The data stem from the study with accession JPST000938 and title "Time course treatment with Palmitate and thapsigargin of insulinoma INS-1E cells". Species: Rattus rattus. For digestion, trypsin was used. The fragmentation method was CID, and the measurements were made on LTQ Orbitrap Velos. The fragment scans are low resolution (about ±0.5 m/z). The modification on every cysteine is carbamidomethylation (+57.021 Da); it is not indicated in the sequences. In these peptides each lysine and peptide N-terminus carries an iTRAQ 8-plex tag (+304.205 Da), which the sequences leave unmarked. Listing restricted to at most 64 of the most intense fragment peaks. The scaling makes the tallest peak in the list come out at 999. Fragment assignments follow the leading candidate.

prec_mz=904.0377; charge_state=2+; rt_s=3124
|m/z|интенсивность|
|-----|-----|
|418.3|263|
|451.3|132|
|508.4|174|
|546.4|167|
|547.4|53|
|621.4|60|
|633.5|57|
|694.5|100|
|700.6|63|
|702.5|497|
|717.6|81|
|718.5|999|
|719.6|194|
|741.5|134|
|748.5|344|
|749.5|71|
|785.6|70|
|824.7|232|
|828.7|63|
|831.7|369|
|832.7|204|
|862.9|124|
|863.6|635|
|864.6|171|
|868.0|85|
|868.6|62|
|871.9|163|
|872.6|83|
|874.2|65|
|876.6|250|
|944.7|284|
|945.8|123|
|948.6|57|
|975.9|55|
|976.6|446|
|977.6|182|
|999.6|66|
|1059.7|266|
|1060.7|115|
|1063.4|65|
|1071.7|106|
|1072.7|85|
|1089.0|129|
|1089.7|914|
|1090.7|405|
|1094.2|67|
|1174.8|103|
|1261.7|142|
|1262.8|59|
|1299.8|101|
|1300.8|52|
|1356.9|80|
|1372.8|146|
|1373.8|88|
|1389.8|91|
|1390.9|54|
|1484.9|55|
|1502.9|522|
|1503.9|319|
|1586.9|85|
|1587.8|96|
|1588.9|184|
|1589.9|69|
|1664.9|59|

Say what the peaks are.
  451.3 y1+
  508.4 y2+
  621.4 y3+
  718.5 y4+
  831.7 y5+
  944.7 y6+
  1059.7 y7+
  1174.8 y8+
  1261.7 y9+
  1389.8 y10+
  418.3 b1+
  546.4 b2+
  633.5 b3+
  748.5 b4+
  863.6 b5+
  976.6 b6+
  1089.7 b7+
  1299.8 b9+
  1356.9 b10+
  700.6 y4-H2O+
  1372.8 y10-NH3+
  1071.7 b7-H2O+
  948.6 a6+
  547.4 b2+ iso1
  719.6 y4+ iso1
  749.5 b4+ iso1
  832.7 y5+ iso1
  864.6 b5+ iso1
  945.8 y6+ iso1
  977.6 b6+ iso1
  1060.7 y7+ iso1
  1090.7 b7+ iso1
  1262.8 y9+ iso1
  1300.8 b9+ iso1
  1373.8 y10-NH3+ iso1
  1390.9 y10+ iso1

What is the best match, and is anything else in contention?
1) LQSDDILPLGK (confidence 0.99)

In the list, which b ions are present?
b1, b2, b3, b4, b5, b6, b7, b9 and b10.

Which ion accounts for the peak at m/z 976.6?
It is b6+ at m/z 976.6: the first 6 residues (LQSDDI), charge 1+.